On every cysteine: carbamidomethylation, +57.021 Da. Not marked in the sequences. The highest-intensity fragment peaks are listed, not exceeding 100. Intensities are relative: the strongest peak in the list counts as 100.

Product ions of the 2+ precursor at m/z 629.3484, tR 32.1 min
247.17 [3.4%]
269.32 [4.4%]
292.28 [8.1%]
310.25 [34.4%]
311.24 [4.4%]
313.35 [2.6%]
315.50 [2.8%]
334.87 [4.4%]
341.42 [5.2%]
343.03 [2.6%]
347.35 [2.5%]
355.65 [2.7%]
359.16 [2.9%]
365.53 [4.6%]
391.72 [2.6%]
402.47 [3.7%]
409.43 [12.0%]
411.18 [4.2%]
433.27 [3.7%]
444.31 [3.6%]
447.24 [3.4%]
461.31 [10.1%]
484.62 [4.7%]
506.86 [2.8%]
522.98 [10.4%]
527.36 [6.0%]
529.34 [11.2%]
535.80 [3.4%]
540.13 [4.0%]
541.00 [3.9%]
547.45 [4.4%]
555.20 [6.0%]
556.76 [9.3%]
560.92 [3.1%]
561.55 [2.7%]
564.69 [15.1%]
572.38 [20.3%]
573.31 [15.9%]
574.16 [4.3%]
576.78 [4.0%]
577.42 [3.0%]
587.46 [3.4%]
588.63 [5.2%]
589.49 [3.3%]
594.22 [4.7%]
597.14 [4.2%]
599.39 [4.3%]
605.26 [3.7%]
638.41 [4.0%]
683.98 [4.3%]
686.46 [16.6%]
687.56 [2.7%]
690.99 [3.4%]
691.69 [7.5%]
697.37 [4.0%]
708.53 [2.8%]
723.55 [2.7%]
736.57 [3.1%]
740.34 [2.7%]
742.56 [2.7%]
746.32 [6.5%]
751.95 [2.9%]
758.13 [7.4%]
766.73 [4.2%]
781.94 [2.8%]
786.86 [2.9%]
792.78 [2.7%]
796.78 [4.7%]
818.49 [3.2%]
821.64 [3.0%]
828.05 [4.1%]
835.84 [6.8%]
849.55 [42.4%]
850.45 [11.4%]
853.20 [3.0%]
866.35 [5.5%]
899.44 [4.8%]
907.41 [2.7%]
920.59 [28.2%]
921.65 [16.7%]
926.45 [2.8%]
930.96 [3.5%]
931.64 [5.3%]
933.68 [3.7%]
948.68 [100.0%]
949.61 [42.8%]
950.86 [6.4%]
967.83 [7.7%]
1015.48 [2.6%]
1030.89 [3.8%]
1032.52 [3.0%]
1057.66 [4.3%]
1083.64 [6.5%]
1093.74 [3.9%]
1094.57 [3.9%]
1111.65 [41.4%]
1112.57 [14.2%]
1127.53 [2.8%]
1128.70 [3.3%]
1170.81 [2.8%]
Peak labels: y2 = 310.25, y3 = 409.43, y4 = 572.38, y8 = 1057.66, y8²⁺ = 529.34, b4 = 444.31, b6 = 686.46, b7 = 849.55, b8 = 948.68, b9 = 1111.65, y2-H2O = 292.28, b8-NH3 = 931.64, a8 = 920.59, b6+i = 687.56, b7+i = 850.45, b8+i = 949.61, b9+i = 1112.57
Top hit: LSSREIYVYK
Posterior probability: 99%
Modified residues: none | Chemical formula: C58H92N14O17 | Calculated mass: 1256.6765 Da | Matched intensity: 51% | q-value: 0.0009 | Measured neutral mass: 1256.682 Da | Residues whose order the peaks leave open: L1-S2, S3-R4, E5-I6

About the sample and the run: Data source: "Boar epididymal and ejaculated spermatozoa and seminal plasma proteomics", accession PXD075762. The sample was taken from Sus scrofa domesticus. Conditions of this sample: strain: Pietrain; material: epididymal spermatozoa; health: mature fertile; fraction: gel band 16; extract: SDS extraction, SDS-PAGE in-gel tryptic digest. Digestion: trypsin. Spectra from LTQ Orbitrap Velos, fragmentation method CID. Fragment m/z values are accurate only to about 0.5.